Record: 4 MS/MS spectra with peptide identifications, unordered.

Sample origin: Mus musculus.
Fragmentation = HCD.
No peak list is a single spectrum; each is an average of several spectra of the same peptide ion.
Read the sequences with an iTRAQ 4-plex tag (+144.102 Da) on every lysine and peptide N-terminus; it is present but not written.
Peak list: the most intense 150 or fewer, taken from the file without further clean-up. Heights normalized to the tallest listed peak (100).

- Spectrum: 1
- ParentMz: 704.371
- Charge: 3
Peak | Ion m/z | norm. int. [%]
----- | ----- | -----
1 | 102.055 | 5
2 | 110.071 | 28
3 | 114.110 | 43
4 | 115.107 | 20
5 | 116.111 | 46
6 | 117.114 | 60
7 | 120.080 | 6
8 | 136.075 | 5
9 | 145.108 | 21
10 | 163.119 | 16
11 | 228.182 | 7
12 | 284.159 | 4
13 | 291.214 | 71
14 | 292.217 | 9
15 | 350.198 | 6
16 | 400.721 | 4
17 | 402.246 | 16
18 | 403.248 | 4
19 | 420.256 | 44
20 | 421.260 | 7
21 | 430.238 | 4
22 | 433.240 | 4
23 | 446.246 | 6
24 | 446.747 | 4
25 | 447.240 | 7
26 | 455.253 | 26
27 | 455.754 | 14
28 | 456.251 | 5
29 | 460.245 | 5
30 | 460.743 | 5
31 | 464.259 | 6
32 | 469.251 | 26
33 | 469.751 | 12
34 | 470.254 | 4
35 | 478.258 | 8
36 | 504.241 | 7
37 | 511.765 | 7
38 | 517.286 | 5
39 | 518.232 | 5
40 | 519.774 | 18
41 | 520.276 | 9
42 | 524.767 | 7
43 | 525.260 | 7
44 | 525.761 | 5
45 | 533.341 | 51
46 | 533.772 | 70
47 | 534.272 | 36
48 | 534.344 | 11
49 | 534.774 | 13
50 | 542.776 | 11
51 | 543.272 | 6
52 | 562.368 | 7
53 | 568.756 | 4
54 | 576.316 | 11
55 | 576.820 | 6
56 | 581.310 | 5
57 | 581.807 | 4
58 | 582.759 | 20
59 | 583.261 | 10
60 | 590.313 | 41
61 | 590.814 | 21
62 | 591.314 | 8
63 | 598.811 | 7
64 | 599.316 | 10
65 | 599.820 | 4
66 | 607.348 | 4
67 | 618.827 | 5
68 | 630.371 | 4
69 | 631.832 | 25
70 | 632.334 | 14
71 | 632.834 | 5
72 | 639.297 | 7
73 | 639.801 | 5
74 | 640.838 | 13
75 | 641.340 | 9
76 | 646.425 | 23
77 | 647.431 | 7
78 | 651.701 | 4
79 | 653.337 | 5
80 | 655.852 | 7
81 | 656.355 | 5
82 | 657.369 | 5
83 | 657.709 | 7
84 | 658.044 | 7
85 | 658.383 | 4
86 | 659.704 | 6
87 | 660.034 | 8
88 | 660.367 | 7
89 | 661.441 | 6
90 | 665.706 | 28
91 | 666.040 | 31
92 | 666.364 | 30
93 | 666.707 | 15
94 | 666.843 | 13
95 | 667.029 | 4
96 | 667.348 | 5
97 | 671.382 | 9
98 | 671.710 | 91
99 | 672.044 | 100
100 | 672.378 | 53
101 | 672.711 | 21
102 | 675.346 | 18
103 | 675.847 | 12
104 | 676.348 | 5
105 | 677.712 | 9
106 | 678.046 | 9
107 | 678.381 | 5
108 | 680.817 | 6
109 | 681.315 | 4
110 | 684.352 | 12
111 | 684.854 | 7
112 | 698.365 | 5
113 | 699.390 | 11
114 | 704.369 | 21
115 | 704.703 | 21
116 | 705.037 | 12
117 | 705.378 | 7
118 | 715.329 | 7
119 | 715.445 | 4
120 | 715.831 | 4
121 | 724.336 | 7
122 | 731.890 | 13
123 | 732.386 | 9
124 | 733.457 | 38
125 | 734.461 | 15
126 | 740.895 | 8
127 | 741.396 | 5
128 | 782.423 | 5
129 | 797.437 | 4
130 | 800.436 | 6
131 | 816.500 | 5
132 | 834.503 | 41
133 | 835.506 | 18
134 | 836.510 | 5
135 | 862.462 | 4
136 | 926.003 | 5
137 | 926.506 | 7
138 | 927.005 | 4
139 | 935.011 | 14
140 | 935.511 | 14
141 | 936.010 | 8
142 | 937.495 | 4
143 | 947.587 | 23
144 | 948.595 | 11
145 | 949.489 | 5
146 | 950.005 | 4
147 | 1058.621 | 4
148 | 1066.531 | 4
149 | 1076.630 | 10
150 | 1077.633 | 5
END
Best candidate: SERLS[Phospho]THELTSLLEK (strong)
Calculated mass: 2110.0915 Da | Taxon: Mus musculus
Matched peaks:
- 291.214: y1
- 420.256: y2
- 533.341: y3
- 646.425: y4
- 733.457: y5
- 834.503: y6
- 947.587: y7
- 1076.630: y8
- 607.348: y9++
- 517.286: b3
- 630.371: b4
- 582.759: b8++
- 639.297: b9++
- 402.246: y2-H2O
- 715.445: y5-H2O
- 816.500: y6-H2O
- 1058.621: y8-H2O
- 699.390: b5-H3PO4
- 350.198: b5-H3PO4++
- 800.436: b6-H3PO4
- 400.721: b6-H3PO4++
- 937.495: b7-H3PO4
- 469.251: b7-H3PO4++
- 1066.531: b8-H3PO4
- 533.772: b8-H3PO4++
- 590.313: b9-H3PO4++
- 640.838: b10-H3PO4++
- 680.817: b10-H2O++
- 684.352: b11-H3PO4++
- 724.336: b11-H2O++
- 740.895: b12-H3PO4++
- 797.437: b13-H3PO4++
- 671.710: prec-H3PO4+++
- 698.365: prec-H2O+++
- 704.369: prec+++
- 102.055: immonium E
- 110.071: immonium H
- 145.108: cleaved tag
- 114.110: reporter
- 115.107: reporter
- 116.111: reporter
- 117.114: reporter
- 292.217: y1 isotope
- 403.248: y2-H2O isotope
- 421.260: y2 isotope
- 469.751: b7-H3PO4++ isotope
- 470.254: b7-H3PO4++ 2nd isotope
- 534.272: b8-H3PO4++ isotope
- 534.344: y3 isotope
- 534.774: b8-H3PO4++ 2nd isotope
- 583.261: b8++ isotope
- 590.814: b9-H3PO4++ isotope
- 591.314: b9-H3PO4++ 2nd isotope
- 639.801: b9++ isotope
- 641.340: b10-H3PO4++ isotope
- 647.431: y4 isotope
- 672.044: prec-H3PO4+++ isotope
- 672.378: prec-H3PO4+++ 2nd isotope
- 672.711: prec-H3PO4+++ 3rd isotope
- 681.315: b10-H2O++ isotope
- 684.854: b11-H3PO4++ isotope
- 704.703: prec+++ isotope
- 705.037: prec+++ 2nd isotope
- 705.378: prec+++ 3rd isotope
- 734.461: y5 isotope
- 741.396: b12-H3PO4++ isotope
- 835.506: y6 isotope
- 836.510: y6 2nd isotope
- 948.595: y7 isotope
- 1077.633: y8 isotope

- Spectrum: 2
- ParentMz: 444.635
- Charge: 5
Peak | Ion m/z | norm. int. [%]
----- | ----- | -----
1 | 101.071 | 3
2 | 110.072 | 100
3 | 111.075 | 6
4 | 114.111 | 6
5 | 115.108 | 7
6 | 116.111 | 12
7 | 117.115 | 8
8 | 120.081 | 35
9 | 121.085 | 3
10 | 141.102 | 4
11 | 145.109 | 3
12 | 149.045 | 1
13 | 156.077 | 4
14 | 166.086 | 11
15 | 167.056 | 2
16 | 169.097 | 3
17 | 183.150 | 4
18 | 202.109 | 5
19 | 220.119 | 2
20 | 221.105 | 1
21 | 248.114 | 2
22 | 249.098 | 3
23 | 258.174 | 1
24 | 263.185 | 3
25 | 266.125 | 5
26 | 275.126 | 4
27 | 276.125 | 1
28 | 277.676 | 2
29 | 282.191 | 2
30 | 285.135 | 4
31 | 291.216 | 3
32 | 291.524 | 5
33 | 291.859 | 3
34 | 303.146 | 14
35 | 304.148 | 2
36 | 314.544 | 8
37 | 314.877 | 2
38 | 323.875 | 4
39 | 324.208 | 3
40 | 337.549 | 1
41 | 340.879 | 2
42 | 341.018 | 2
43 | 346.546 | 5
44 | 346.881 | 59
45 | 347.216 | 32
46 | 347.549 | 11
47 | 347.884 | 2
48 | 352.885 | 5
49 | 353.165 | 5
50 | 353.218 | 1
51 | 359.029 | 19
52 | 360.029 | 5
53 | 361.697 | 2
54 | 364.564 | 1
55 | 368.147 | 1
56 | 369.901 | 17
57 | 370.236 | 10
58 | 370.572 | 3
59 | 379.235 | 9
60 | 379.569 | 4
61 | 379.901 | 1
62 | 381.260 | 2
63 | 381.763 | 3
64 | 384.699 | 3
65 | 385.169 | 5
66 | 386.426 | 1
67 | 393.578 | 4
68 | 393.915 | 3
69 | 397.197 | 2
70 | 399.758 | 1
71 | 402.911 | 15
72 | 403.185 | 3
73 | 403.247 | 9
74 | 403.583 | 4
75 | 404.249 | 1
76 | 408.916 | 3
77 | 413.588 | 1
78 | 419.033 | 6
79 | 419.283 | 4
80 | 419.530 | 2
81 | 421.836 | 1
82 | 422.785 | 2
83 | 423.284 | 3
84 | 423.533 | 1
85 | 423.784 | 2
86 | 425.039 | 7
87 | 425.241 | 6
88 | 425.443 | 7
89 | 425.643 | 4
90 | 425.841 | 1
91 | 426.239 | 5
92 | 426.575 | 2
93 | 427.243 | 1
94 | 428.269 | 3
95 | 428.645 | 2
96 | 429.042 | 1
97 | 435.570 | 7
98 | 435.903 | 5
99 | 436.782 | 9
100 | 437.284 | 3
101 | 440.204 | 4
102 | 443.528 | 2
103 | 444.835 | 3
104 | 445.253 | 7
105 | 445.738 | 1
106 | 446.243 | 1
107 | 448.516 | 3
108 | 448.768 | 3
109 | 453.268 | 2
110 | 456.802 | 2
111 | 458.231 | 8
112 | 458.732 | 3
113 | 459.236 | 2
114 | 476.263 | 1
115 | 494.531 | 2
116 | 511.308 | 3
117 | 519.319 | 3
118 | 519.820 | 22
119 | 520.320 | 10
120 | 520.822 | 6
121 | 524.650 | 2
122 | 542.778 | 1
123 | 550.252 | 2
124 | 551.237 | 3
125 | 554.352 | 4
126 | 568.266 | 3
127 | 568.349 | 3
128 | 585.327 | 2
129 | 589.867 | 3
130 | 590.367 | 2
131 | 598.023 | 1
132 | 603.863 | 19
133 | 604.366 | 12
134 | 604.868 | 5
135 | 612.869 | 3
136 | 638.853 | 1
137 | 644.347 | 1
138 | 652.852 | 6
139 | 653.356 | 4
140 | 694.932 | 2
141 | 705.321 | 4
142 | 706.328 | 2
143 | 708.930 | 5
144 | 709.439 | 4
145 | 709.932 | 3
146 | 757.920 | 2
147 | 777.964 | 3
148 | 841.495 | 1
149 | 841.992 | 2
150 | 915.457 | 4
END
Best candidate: RLEKGPS[Phospho]PAPLHQHHF (very strong)
Calculated mass: 2218.1404 Da | Taxon: Mus musculus
Matched peaks:
- 166.086: y1
- 303.146: y2
- 440.204: y3
- 568.266: y4
- 705.321: y5
- 353.165: y5++
- 915.457: y7
- 458.231: y7++
- 436.782: b5++
- 291.524: b5+++
- 323.875: b6+++
- 652.852: b9++
- 435.570: b9+++
- 757.920: b11++
- 285.135: y2-H2O
- 550.252: y4-H2O
- 551.237: y4-NH3
- 276.125: y4-NH3++
- 399.758: b4-NH3++
- 428.269: b5-NH3++
- 519.820: b7-H3PO4++
- 568.349: b8-H3PO4++
- 603.863: b9-H3PO4++
- 708.930: b11-H3PO4++
- 841.495: b13-H3PO4++
- 425.039: prec-H3PO4^5
- 141.102: int PA-CO
- 169.097: int PA
- 266.125: int HQ
- 275.126: int HH
- 379.235: int PAPL
- 403.185: int HQH
- 476.263: int PLHQ
- 644.347: int PAPLHQ
- 101.071: immonium Q
- 110.072: immonium H
- 120.081: immonium F
- 145.109: cleaved tag
- 114.111: reporter
- 115.108: reporter
- 116.111: reporter
- 117.115: reporter
- 111.075: immonium H isotope
- 121.085: immonium F isotope
- 291.859: b5+++ isotope
- 304.148: y2 isotope
- 324.208: b6+++ isotope
- 425.241: prec-H3PO4^5 isotope
- 425.443: prec-H3PO4^5 2nd isotope
- 425.643: prec-H3PO4^5 3rd isotope
- 435.903: b9+++ isotope
- 437.284: b5++ isotope
- 458.732: y7++ isotope
- 459.236: y7++ 2nd isotope
- 520.320: b7-H3PO4++ isotope
- 520.822: b7-H3PO4++ 2nd isotope
- 604.366: b9-H3PO4++ isotope
- 604.868: b9-H3PO4++ 2nd isotope
- 653.356: b9++ isotope
- 706.328: y5 isotope
- 709.439: b11-H3PO4++ isotope
- 709.932: b11-H3PO4++ 2nd isotope
- 841.992: b13-H3PO4++ isotope

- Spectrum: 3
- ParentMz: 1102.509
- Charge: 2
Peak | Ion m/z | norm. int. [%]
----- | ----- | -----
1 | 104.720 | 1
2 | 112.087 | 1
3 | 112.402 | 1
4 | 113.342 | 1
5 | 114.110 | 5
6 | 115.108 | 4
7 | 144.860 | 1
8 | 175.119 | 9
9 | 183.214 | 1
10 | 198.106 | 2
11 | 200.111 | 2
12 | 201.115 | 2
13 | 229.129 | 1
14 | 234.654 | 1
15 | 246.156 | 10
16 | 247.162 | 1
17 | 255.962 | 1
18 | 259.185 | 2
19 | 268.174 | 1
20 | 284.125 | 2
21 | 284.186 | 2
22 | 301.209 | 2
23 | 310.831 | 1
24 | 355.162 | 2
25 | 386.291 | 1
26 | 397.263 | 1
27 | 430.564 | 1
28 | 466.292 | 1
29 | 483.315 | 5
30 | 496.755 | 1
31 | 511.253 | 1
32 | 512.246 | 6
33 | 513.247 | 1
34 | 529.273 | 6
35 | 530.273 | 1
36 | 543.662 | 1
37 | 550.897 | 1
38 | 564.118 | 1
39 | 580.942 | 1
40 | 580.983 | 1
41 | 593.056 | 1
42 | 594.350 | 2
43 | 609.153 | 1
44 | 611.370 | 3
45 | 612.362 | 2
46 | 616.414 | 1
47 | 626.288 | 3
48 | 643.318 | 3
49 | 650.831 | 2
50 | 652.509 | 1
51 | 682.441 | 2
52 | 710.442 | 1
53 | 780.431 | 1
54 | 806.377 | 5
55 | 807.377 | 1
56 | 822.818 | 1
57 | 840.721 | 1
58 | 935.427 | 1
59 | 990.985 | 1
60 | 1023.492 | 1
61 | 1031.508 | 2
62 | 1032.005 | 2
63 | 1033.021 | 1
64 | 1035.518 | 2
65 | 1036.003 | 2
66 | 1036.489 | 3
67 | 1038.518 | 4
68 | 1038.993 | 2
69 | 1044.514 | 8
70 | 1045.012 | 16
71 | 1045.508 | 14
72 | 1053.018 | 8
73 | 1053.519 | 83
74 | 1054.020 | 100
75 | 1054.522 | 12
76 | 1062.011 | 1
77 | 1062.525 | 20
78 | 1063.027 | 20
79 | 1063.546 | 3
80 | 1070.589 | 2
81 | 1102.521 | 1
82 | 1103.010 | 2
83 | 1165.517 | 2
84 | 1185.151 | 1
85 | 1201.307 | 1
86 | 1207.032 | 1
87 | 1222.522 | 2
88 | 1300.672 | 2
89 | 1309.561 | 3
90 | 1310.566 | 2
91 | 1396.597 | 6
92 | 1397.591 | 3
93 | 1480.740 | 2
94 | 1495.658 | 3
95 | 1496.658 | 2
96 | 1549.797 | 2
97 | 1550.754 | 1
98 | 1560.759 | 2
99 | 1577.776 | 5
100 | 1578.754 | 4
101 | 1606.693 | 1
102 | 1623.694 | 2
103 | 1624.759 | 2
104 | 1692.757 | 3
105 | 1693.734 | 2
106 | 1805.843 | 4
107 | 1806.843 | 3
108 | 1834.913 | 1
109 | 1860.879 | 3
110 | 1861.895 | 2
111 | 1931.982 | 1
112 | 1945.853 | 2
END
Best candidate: RIS[Phospho]QVSSGETEYNPGEAR (very strong)
Calculated mass: 2203.0028 Da | Taxon: Mus musculus
Matched peaks:
- 175.119: y1
- 246.156: y2
- 529.273: y5
- 643.318: y6
- 806.377: y7
- 935.427: y8
- 1036.489: y9
- 1165.517: y10
- 1222.522: y11
- 1309.561: y12
- 1396.597: y13
- 1495.658: y14
- 1623.694: y15
- 301.209: b1
- 229.129: y2-NH3
- 511.253: y5-H2O
- 512.246: y5-NH3
- 626.288: y6-NH3
- 1606.693: y15-NH3
- 1692.757: y16-H3PO4
- 1805.843: y17-H3PO4
- 397.263: b2-NH3
- 483.315: b3-H3PO4
- 611.370: b4-H3PO4
- 710.442: b5-H3PO4
- 1070.589: b9-H3PO4
- 1300.672: b11-H3PO4
- 650.831: b11-H3PO4++
- 1577.776: b13-H3PO4
- 1860.879: b16-H3PO4
- 386.291: a2
- 1053.519: prec-H3PO4++
- 1102.521: prec++
- 284.125: int PGE
- 355.162: int PGEA
- 112.087: immonium R-NH3
- 114.110: reporter
- 115.108: reporter
- 247.162: y2 isotope
- 513.247: y5-NH3 isotope
- 530.273: y5 isotope
- 807.377: y7 isotope
- 1054.020: prec-H3PO4++ isotope
- 1054.522: prec-H3PO4++ 2nd isotope
- 1103.010: prec++ isotope
- 1310.566: y12 isotope
- 1397.591: y13 isotope
- 1496.658: y14 isotope
- 1578.754: b13-H3PO4 isotope
- 1693.734: y16-H3PO4 isotope
- 1806.843: y17-H3PO4 isotope
- 1861.895: b16-H3PO4 isotope

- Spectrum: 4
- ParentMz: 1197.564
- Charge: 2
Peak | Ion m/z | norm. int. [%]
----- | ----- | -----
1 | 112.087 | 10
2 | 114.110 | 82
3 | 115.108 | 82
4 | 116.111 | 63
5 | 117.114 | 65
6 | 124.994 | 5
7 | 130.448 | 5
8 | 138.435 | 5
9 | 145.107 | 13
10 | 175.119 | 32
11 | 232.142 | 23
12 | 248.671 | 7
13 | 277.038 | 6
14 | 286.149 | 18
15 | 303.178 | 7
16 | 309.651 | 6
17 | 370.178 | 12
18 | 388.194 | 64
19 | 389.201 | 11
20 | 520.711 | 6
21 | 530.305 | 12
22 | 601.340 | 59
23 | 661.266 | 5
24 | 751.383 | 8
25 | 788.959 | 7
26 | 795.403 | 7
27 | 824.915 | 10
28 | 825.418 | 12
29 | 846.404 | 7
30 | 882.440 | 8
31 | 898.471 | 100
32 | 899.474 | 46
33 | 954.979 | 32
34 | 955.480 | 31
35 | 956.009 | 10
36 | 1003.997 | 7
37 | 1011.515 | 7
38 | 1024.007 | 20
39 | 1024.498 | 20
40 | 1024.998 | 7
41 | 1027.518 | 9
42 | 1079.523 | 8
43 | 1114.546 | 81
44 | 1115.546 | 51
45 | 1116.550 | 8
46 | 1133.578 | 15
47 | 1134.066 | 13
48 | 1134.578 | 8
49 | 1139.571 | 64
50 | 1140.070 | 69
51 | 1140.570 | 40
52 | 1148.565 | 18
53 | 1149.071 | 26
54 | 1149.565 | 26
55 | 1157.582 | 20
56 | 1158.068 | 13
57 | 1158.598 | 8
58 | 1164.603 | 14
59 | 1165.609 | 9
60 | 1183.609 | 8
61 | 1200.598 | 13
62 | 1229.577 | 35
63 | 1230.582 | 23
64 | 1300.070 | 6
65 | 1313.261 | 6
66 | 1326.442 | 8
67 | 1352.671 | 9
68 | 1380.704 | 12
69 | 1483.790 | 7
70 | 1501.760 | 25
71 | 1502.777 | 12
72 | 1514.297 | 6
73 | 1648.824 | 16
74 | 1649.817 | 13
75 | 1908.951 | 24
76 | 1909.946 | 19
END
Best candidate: SSS[Phospho]PYFKDSEPAEAGGIQR (strong)
Calculated mass: 2393.1144 Da | Taxon: Mus musculus
Matched peaks:
- 175.119: y1
- 303.178: y2
- 530.305: y5
- 601.340: y6
- 898.471: y9
- 1027.518: y10
- 1114.546: y11
- 1229.577: y12
- 1501.760: y13
- 751.383: y13++
- 1648.824: y14
- 824.915: y14++
- 1908.951: y16
- 954.979: y16++
- 232.142: b1
- 286.149: y2-NH3
- 1483.790: y13-H2O
- 388.194: b3-H3PO4
- 1148.565: prec-H3PO4++
- 795.403: int PYFKD
- 882.440: int PYFKDS
- 112.087: immonium R-NH3
- 145.107: cleaved tag
- 114.110: reporter
- 115.108: reporter
- 116.111: reporter
- 117.114: reporter
- 389.201: b3-H3PO4 isotope
- 825.418: y14++ isotope
- 899.474: y9 isotope
- 955.480: y16++ isotope
- 1115.546: y11 isotope
- 1116.550: y11 2nd isotope
- 1149.071: prec-H3PO4++ isotope
- 1149.565: prec-H3PO4++ 2nd isotope
- 1230.582: y12 isotope
- 1502.777: y13 isotope
- 1649.817: y14 isotope
- 1909.946: y16 isotope